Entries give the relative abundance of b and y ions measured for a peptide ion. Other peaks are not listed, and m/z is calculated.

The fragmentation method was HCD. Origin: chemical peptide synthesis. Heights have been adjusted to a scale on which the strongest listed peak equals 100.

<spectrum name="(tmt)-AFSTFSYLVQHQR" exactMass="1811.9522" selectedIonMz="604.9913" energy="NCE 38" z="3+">
<mz>175.119 220.622 284.651 301.207 303.178 334.185 390.727 440.236 448.276 472.259 515.775 535.308 568.295 636.355 667.363 780.448 783.424 870.456 943.511 1030.543 1033.519 1146.603 1177.611</mz>
<intensity>36.0 8.0 2.0 20.0 28.0 8.0 8.0 49.0 25.0 3.0 2.0 35.0 83.0 83.0 100.0 53.0 35.0 55.0 23.0 21.0 17.0 6.0 2.0</intensity>
<ann>"y1" "y3++" "y4++" "b1" "y2" "y5++" "y6++" "y3" "b2" "y7++" "y8++" "b3" "y4" "b4" "y5" "y6" "b5" "b6" "y7" "y8" "b7" "b8" "y9"</ann>
</spectrum>

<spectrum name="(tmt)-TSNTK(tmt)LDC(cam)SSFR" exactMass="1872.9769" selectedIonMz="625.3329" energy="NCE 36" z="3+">
<mz>175.119 322.187 331.218 409.219 418.250 495.803 532.293 552.345 609.858 621.329 633.341 656.282 671.853 689.874 728.874 733.390 771.309 772.390 776.906 850.440 1543.774</mz>
<intensity>82.0 5.0 11.0 6.0 5.0 30.0 10.0 18.0 100.0 7.0 7.0 80.0 6.0 14.0 6.0 25.0 10.0 25.0 27.0 43.0 4.0</intensity>
<ann>"y1" "y2" "b1" "y3" "b2" "b5++" "b3" "b6++" "b7++" "y8++" "b4" "y5" "y9++" "b8++" "y10++" "b9++" "y6" "y11++" "b10++" "b11++" "y11"</ann>
</spectrum>

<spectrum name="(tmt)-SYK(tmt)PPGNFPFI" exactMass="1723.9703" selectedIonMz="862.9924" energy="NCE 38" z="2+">
<mz>279.170 317.202 376.223 480.266 523.292 544.829 601.850 675.385 723.911 791.409 797.445 837.523 888.461 934.576 1088.651 1202.693 1349.762</mz>
<intensity>20.0 10.0 21.0 8.0 5.0 14.0 100.0 52.0 9.0 3.0 7.0 41.0 25.0 2.0 2.0 13.0 5.0</intensity>
<ann>"y2" "b1" "y3" "b2" "y4" "b6++" "b7++" "b8++" "b9++" "y7" "b10++" "b3" "y8" "b4" "b6" "b7" "b8"</ann>
</spectrum>

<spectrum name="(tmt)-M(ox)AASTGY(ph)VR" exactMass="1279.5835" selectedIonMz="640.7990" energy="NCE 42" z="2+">
<mz>175.119 274.187 377.206 448.243 517.217 519.280 574.238 606.312 675.286 707.360 762.318 764.381 833.355 904.392 1007.411</mz>
<intensity>100.0 8.0 10.0 6.0 4.0 6.0 20.0 2.0 17.0 2.0 18.0 6.0 21.0 34.0 2.0</intensity>
<ann>"y1" "y2" "b1" "b2" "y3" "b3" "y4" "b4" "y5" "b5" "y6" "b6" "y7" "y8" "b7"</ann>
</spectrum>

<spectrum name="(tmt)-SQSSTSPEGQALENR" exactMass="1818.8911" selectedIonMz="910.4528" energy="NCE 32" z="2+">
<mz>175.119 289.162 317.202 418.204 445.261 531.289 532.293 602.326 619.325 720.373 787.406 807.405 1013.501 1033.500 1090.521 1100.533 1201.581 1218.580 1288.613 1289.617 1375.645 1402.701 1503.703 1531.744 1645.787</mz>
<intensity>45.5 100.0 45.5 18.2 54.5 18.2 36.4 18.2 36.4 45.5 81.8 100.0 72.7 54.5 9.1 36.4 18.2 18.2 18.2 36.4 27.3 9.1 18.2 27.3 18.2</intensity>
<ann>"y1" "y2" "b1" "y3" "b2" "y4" "b3" "y5" "b4" "b5" "y7" "b6" "y9" "b8" "b9" "y10" "y11" "b10" "y12" "b11" "y13" "b12" "y14" "b13" "b14"</ann>
</spectrum>

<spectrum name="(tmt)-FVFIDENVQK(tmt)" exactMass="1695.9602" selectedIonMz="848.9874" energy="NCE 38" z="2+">
<mz>376.276 377.239 476.307 504.334 603.403 623.375 717.446 736.460 846.488 851.486 961.515 980.529 1074.599 1094.572 1193.640 1221.668 1320.736 1321.699</mz>
<intensity>49.0 100.0 72.0 43.0 17.0 54.0 17.0 17.0 23.0 38.0 18.0 11.0 10.0 15.0 7.0 11.0 6.0 5.0</intensity>
<ann>"y1" "b1" "b2" "y2" "y3" "b3" "y4" "b4" "y5" "b5" "y6" "b6" "y7" "b7" "b8" "y8" "y9" "b9"</ann>
</spectrum>

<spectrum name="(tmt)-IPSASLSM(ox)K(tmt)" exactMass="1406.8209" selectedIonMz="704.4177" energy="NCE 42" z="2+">
<mz>343.254 376.276 440.307 523.311 527.339 598.376 610.343 685.408 798.492 885.524 968.528 1065.581</mz>
<intensity>100.0 25.0 2.0 2.0 3.0 3.0 3.0 5.0 2.0 2.0 1.0 3.0</intensity>
<ann>"b1" "y1" "b2" "y2" "b3" "b4" "y3" "b5" "b6" "b7" "y7" "y8"</ann>
</spectrum>

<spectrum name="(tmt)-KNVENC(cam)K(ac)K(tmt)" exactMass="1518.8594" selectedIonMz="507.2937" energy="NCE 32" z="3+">
<mz>353.710 376.276 410.731 472.308 487.750 546.381 571.377 700.419 706.412 814.462 820.455 949.497 974.493</mz>
<intensity>23.0 100.0 14.0 67.0 6.0 48.0 50.0 36.0 28.0 11.0 31.0 5.0 9.0</intensity>
<ann>"y3++" "y1" "y4++" "b2" "b6++" "y2" "b3" "b4" "y3" "b5" "y4" "y5" "b6"</ann>
</spectrum>

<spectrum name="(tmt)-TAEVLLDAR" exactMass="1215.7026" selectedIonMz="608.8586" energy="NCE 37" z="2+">
<mz>175.119 246.156 331.218 361.183 402.255 531.298 587.351 630.366 686.420 743.450 815.462 856.534 886.499 971.561</mz>
<intensity>15.0 100.0 8.0 2.0 5.0 22.0 4.0 24.0 4.0 21.0 2.0 6.0 6.0 34.0</intensity>
<ann>"y1" "y2" "b1" "y3" "b2" "b3" "y5" "b4" "y6" "b5" "y7" "b6" "y8" "b7"</ann>
</spectrum>

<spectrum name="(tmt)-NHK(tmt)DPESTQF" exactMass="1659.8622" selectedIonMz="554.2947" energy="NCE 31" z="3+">
<mz>166.086 241.140 294.145 344.213 419.769 477.282 481.272 525.808 590.330 633.846 684.370 708.320 748.399 953.557</mz>
<intensity>17.0 2.0 5.0 3.0 12.0 100.0 1.0 3.0 59.0 33.0 33.0 2.0 29.0 4.0</intensity>
<ann>"y1" "b2++" "y2" "b1" "b3++" "b4++" "b2" "b5++" "b6++" "b7++" "b8++" "y6" "b9++" "b4"</ann>
</spectrum>

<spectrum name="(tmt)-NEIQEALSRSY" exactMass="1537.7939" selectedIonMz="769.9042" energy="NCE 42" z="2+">
<mz>182.081 269.113 344.213 425.214 473.256 512.246 586.340 625.330 635.851 679.367 696.367 714.398 825.410 843.441 914.478 953.469 1027.562 1066.553 1114.594 1195.595</mz>
<intensity>12.0 11.0 36.0 12.0 100.0 12.0 63.0 6.0 5.0 5.0 31.0 47.0 9.0 61.0 42.0 13.0 9.0 17.0 5.0 7.0</intensity>
<ann>"y1" "y2" "b1" "y3" "b2" "y4" "b3" "y5" "b9++" "b10++" "y6" "b4" "y7" "b5" "b6" "y8" "b7" "y9" "b8" "y10"</ann>
</spectrum>